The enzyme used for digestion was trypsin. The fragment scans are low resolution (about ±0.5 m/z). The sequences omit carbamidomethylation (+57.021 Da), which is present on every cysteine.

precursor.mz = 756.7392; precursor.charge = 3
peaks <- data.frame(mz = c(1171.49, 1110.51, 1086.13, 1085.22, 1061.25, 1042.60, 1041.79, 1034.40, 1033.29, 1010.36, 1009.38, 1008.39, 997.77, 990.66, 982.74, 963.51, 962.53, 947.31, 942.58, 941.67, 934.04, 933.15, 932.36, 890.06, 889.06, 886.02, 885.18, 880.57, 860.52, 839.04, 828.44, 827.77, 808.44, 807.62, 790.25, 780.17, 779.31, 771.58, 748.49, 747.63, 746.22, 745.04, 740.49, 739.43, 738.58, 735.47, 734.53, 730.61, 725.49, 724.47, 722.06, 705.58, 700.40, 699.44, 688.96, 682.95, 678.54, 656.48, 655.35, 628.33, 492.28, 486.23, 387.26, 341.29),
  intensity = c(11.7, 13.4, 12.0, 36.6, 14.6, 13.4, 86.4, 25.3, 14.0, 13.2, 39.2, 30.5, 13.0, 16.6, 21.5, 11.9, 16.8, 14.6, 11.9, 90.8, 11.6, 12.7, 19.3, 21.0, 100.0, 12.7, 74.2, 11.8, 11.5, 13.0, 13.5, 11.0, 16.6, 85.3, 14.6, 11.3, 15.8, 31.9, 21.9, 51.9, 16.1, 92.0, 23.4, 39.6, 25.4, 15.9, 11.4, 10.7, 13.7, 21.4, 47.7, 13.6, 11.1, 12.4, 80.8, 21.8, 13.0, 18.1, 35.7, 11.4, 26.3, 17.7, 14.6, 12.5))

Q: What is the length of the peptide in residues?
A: Peptide length = 20 residues.

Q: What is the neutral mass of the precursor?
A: Result 2267.196 Da; calc: (m/z − 1.00728) × 3.

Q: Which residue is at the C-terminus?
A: K = lysine.

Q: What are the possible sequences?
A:
1. VSSIINLVSNTEKEVYFPTK (secure, 99%)

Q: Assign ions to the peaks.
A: b(4) = 387.26, y(4) = 492.28, y(5) = 655.35, y(5) M+1 = 656.48, y(11)^2 = 678.54, y(12)^2 = 722.06, y(13)^2 = 771.58, b(15)^2 = 807.62, y(14)^2 = 828.44, y(15)^2 = 885.18, b(16)^2 = 889.06, y(16)^2 = 941.67, b(17)^2 = 962.53, y(18)^2 = 1041.79, y(19)^2 = 1085.22

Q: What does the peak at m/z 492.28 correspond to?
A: Peak at m/z 492.28, assigned y(4): the last 4 residues (FPTK), charge 1+.

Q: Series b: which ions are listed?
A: b4, b15, b16 and b17.

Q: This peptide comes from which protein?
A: Deleted in malignant brain tumors 1 protein (A0A8W8NNA0), residues 3333 to 3352.